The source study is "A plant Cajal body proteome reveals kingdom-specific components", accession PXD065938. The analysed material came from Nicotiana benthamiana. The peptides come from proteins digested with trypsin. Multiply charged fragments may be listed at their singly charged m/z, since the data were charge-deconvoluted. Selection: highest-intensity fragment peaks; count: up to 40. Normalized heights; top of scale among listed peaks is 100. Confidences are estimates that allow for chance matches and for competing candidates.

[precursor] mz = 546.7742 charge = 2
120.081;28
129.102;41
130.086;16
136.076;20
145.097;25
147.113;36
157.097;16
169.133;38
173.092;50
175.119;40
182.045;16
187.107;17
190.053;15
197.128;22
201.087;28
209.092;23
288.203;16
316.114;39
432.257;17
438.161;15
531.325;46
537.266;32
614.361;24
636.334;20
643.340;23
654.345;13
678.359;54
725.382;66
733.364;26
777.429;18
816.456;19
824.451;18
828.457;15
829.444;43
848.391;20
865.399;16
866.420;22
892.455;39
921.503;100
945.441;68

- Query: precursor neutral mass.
  1091.534 Da [(m/z − 1.00728) × 2].

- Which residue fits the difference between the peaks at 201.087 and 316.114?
  The distance between the peaks is 115.027, which fits the residue mass of aspartate (D), 115.027.

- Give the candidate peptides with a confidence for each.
  AEDVM[Oxidation]GSVLR
How sure: highly likely, 90%

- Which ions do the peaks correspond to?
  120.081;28 [?]
129.102;41 [?]
130.086;16 [?]
136.076;20 [?]
145.097;25 [?]
147.113;36 [?]
157.097;16 [?]
169.133;38 [?]
173.092;50 [a2]
175.119;40 [y1]
182.045;16 [?]
187.107;17 [?]
190.053;15 [?]
197.128;22 [?]
201.087;28 [b2]
209.092;23 [?]
288.203;16 [y2]
316.114;39 [b3]
432.257;17 [?]
438.161;15 [?]
531.325;46 [y5]
537.266;32 [?]
614.361;24 [y6-64]
636.334;20 [?]
643.340;23 [?]
654.345;13 [?]
678.359;54 [y6]
725.382;66 [?]
733.364;26 [?]
777.429;18 [y7]
816.456;19 [?]
824.451;18 [?]
828.457;15 [y8-64]
829.444;43 [?]
848.391;20 [?]
865.399;16 [?]
866.420;22 [?]
892.455;39 [y8]
921.503;100 [?]
945.441;68 [?]

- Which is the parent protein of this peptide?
  Zinc finger CCCH domain-containing protein 24 isoform X1 (LOC104233957, A0A1U7X0P1, Nicotiana sylvestris), residues 632 to 641 (shared; other genes: 1).